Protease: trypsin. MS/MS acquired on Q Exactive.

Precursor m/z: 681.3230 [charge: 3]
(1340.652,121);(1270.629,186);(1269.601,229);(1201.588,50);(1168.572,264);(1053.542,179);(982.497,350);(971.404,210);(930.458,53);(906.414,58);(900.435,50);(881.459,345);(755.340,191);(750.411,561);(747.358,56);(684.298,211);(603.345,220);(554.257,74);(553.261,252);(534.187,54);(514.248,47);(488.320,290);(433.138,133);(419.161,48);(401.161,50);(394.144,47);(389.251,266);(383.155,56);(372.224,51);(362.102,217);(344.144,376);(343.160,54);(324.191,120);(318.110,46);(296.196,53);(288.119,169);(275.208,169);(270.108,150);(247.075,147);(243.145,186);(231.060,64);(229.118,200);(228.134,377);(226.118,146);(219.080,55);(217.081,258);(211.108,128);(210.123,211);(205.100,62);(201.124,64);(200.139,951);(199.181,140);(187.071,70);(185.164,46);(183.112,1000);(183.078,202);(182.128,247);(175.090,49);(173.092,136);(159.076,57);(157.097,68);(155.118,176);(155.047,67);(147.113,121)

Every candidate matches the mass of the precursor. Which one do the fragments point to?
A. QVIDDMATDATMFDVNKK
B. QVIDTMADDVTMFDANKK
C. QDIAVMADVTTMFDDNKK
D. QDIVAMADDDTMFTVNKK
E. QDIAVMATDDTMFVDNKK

The answer is A.

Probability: 99%
Fragment annotation: 147.11 (y1) | 159.08 (int(DA-CO)) | 173.09 (int(AT)) | 187.07 (int(DA)) | 200.14 (a2) | 201.12 (int(ID-CO)) | 210.12 (b2-H2O) | 211.11 (b2-NH3) | 217.08 (int(TD)) | 219.08 (int(DM-CO)) | 228.13 (b2) | 229.12 (int(ID)) | 231.06 (int(DD)) | 243.15 (int(NK)) | 247.08 (int(DM)) | 270.11 (int(ATD-H2O)) | 275.21 (y2) | 288.12 (int(ATD)) | 318.11 (int(DMA)) | 324.19 (b3-NH3) | 344.14 (int(IDD)) | 362.10 (int(DDM)) | 372.22 (y3-NH3) | 389.25 (y3) | 394.14 (int(MFD)) | 419.16 (int(DMAT)) | 433.14 (int(DDMA)) | 488.32 (y4) | 553.26 (b5-H2O) | 603.35 (y5) | 684.30 (b6-H2O) | 750.41 (y6) | 755.34 (b7-H2O) | 881.46 (y7) | 971.40 (b9-H2O) | 982.50 (y8) | 1053.54 (y9) | 1168.57 (y10) | 1269.60 (y11) | 1340.65 (y12)